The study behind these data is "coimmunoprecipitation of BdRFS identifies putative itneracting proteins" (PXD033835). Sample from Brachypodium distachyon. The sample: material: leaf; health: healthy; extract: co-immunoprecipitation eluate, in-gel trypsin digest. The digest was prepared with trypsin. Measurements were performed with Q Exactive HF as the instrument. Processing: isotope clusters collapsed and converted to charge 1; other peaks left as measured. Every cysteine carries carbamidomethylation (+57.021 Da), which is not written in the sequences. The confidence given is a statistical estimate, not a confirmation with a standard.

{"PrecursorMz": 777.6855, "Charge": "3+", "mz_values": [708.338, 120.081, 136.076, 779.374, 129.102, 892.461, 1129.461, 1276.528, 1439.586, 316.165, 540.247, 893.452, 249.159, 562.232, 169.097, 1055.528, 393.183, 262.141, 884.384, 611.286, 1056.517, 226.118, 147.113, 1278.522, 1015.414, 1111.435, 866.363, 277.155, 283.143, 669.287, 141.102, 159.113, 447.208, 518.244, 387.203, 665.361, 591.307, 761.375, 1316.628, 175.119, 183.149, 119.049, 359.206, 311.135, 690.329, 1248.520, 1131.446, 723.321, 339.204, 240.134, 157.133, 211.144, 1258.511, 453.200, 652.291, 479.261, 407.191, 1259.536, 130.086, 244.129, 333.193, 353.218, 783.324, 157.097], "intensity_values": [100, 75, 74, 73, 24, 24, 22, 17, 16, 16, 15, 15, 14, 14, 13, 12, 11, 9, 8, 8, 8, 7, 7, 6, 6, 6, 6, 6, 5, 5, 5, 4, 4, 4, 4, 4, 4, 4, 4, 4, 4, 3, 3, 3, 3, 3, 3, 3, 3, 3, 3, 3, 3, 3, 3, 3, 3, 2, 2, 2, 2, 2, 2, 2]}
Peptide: KYDFDNTMGGFYIAPAFMDK
Est. probability: 99%
Mods: none | Molecular formula: C108H151N23O31S2 | Error: -1.8 ppm | Matched intensity: 85% | Cleavages seen: 15 of 19 | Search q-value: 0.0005 | From protein: Ribulose bisphosphate carboxylase/oxygenase activase, chloroplastic (LOC100836073, I1IJ15) | Location: 112-131 | Taxon: Brachypodium distachyon | Observed mass: 2330.035 Da | Residues the ladder does not order: K1-D3, F4-D5
Marked peaks:
120.081	imm. F
129.102	y1-H2O
130.086	y1-NH3
136.076	imm. Y
141.102	internal-AP-CO
147.113	y1
169.097	internal-AP
240.134	internal-APA
244.129	y2-H2O
249.159	internal-YI-CO
262.141	y2
277.155	internal-YI
316.165	internal-PAF
353.218	internal-IAPA
387.203	internal-APAF
393.183	y3
407.191	b3
447.208	internal-PAFM
540.247	y4
562.232	internal-PAFMD
611.286	y5
669.287	b5
690.329	y6-H2O
708.338	y6
761.375	y7-H2O
779.374	y7
783.324	b6
866.363	b7-H2O
884.384	b7
892.461	y8
1015.414	b8
1055.528	y9
1111.435	b10-H2O
1129.461	b10
1258.511	b11-H2O
1276.528	b11
1316.628	y12
1439.586	b12